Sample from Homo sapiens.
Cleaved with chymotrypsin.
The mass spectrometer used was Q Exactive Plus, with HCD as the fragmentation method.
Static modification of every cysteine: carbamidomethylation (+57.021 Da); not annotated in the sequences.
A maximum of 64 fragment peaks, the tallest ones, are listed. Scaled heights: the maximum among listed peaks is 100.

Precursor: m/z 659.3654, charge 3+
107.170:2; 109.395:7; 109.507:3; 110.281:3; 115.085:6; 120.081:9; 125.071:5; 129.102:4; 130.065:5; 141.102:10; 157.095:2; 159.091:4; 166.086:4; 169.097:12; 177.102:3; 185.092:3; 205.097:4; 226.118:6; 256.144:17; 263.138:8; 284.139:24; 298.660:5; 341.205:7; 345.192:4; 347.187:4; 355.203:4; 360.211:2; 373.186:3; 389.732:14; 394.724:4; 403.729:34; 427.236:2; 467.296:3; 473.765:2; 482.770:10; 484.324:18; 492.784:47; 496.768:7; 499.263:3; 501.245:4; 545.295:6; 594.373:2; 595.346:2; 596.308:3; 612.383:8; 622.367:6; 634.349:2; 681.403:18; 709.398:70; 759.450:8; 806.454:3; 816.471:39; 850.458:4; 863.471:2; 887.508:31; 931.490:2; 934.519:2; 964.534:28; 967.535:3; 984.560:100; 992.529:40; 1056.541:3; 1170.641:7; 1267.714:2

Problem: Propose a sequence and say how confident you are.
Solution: SPRTGPLPWPAGFQPRVL
Est. probability: 99%

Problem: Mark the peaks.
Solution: y4 = 484.324, y5 = 612.383, y6 = 759.450, y7 = 816.471, y8 = 887.508, y9 = 984.560, y9++ = 492.784, y10 = 1170.641, y11++ = 634.349, b2 = 185.092, b5 = 499.263, b6 = 596.308, b6++ = 298.660, b7 = 709.398, b7++ = 355.203, b8 = 806.454, b8++ = 403.729, b9 = 992.529, b9++ = 496.768, b10++ = 545.295, y4-NH3 = 467.296, y9-NH3 = 967.535, b8-H2O++ = 394.724, a2 = 157.095, a7 = 681.403, a9 = 964.534, int(PA-CO) = 141.102, int(PA) = 169.097, int(GF-CO) = 177.102, int(GF) = 205.097, int(QP) = 226.118, int(PW-CO) = 256.144, int(PW) = 284.139, int(FQP) = 373.186, int(PAGFQ) = 501.245, int(PRTGPL) = 622.367, immonium F = 120.081, immonium W = 159.091

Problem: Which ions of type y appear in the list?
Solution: y4, y5, y6, y7, y8, y9, y10 and y11.

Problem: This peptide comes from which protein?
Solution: Lethal(2) giant larvae protein homolog 1 (LLGL1, Q15334), residues 575 to 592.